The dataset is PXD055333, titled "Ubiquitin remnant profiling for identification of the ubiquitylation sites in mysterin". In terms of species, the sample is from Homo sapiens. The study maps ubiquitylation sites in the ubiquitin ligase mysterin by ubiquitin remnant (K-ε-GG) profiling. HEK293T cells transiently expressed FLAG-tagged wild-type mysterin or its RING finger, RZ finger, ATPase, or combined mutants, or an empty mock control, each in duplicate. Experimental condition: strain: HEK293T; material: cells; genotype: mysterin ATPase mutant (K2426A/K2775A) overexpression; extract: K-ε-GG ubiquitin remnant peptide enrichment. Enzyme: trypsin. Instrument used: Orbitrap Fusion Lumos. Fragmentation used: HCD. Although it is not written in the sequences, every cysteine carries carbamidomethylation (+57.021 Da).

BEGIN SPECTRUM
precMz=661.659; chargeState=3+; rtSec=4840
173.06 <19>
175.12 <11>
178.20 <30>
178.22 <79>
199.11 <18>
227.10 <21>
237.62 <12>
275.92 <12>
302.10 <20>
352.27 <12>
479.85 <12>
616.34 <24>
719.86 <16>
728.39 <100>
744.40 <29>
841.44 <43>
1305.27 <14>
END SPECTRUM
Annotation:
mz,ion
173.06,b2
175.12,y1
199.11,EP-CO internal
227.10,EP internal
302.10,b3
616.34,y5
728.39,y11^2
744.40,y6
841.44,y13^2
Assignment: DGEPEPMQK(gg)LQDLVNR
Assignment confidence: 90%
Molecular formula: C82H135N25O30S; Bond coverage: 6 of 15; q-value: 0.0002; Species: Homo sapiens; Stretches of unproven order: D1-G2, P4-E5, P6-L10, D12-N15